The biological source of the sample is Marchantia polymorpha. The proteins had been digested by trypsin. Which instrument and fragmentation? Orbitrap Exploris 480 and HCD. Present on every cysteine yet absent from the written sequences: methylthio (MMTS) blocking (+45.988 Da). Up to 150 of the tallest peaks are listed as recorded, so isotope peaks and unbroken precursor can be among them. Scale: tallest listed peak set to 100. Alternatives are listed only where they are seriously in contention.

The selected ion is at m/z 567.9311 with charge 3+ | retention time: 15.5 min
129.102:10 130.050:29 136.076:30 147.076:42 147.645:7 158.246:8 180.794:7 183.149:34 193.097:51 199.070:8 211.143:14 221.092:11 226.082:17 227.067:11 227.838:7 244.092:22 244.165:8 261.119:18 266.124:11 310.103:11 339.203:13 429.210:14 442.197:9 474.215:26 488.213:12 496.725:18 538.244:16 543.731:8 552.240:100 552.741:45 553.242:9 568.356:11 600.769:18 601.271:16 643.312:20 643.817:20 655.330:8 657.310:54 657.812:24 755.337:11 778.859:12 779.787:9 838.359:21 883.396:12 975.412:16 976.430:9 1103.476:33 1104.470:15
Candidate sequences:
#1 GYQSHQHHQPIQNQ [very strong]
Mods: none | Molecular formula: C72H104N26O23 | Calculated monoisotopic mass: 1700.7768 Da | Precursor mass error: -3.1 ppm | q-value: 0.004 | Peptide ends: one end was not made by the enzyme
Fragment assignments:
y1-NH3: 130.050
imm Y: 136.076
y1: 147.076
int. PI-CO: 183.149
a2: 193.097
int. PI: 211.143
b2: 221.092
y2-NH3: 244.092
y2: 261.119
int. HQ: 266.124
int. QPI: 339.203
b8++: 488.213
b9-NH3++: 543.731
b9++: 552.240
b9++ 13C: 552.741
b9++ 13C2: 553.242
b10++: 600.769
b10++ 13C: 601.271
b11++: 657.310
b11++ 13C: 657.812
b7: 838.359
b8: 975.412
b9: 1103.476